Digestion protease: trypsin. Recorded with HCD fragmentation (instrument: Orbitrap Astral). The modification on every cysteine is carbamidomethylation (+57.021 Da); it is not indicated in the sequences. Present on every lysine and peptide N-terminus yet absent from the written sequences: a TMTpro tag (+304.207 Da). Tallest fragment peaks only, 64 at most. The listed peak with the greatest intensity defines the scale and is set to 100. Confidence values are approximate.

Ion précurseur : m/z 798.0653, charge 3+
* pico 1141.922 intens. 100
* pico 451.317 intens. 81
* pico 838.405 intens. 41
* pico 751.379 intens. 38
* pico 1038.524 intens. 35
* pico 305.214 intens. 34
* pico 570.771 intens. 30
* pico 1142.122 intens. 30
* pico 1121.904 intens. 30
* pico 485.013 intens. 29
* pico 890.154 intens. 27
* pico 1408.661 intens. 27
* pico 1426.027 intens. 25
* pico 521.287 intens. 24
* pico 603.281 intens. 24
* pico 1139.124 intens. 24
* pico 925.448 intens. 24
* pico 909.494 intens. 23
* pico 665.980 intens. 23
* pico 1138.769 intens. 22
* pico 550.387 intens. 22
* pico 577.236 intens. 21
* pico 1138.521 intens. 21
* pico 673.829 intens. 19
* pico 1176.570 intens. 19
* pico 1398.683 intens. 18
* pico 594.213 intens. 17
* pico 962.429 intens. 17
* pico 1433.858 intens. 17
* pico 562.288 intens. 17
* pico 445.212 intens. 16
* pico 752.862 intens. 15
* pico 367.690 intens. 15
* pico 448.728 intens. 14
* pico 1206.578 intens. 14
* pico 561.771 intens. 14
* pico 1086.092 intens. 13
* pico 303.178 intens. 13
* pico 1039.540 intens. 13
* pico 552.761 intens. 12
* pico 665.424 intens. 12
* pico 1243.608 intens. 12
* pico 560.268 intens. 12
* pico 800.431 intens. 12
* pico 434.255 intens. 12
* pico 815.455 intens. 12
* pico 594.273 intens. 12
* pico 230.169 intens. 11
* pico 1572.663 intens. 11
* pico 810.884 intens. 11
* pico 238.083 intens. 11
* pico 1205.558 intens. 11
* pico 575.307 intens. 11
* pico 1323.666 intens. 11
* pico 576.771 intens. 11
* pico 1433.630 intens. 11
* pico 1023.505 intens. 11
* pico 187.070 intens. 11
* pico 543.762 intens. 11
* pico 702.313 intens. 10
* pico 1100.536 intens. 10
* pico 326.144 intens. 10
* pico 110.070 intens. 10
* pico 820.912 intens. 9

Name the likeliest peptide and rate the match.
1. ESTESSNTTIEDEDVK, probability 0.99

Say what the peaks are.
451.317 y1, 838.405 b5, 751.379 b4, 1038.524 y6, 305.214 cleaved tag, 521.287 b2, 925.448 b6, 909.494 y5, 550.387 y2, 665.424 y3, 434.255 b1

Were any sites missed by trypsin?
Zero missed sites.

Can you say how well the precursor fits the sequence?
Calc. m/z 798.0668, error -1.9 ppm.

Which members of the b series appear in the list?
b1, b2, b4, b5 and b6.